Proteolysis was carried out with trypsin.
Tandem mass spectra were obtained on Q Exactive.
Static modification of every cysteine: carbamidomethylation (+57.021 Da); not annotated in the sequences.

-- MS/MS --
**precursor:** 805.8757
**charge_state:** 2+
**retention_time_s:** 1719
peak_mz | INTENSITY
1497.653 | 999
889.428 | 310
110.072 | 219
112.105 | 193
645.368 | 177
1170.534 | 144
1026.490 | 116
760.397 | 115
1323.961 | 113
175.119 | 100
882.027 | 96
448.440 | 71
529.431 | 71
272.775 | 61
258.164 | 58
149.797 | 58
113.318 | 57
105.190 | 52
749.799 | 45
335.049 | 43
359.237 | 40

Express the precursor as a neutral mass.
Neutral mass: 1609.737 Da; formula: (m/z − 1.00728) × 2.

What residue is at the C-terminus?
Residue: arginine (R).

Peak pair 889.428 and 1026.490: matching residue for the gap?
That is a gap of 137.062, so it matches histidine (H) (residue mass 137.059).

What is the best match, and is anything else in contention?
LPDDGSHEDANTALR (confidence 0.99)

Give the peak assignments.
110.072 [imm(H)] | 175.119 [y_1+] | 359.237 [y_3+] | 645.368 [y_6+] | 760.397 [y_7+] | 889.428 [y_8+] | 1026.490 [y_9+] | 1170.534 [y_11+] | 1497.653 [y_14+]

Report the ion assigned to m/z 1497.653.
At m/z 1497.653: y_14+, corresponding to the last 14 residues (PDDGSHEDANTALR), charge 1+.

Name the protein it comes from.
Protein-export membrane protein SecF (secF, S6A921, Treponema pedis), residues 185 to 199.

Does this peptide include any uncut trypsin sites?
It has none.

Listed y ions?
y1, y3, y6, y7, y8, y9, y11 and y14.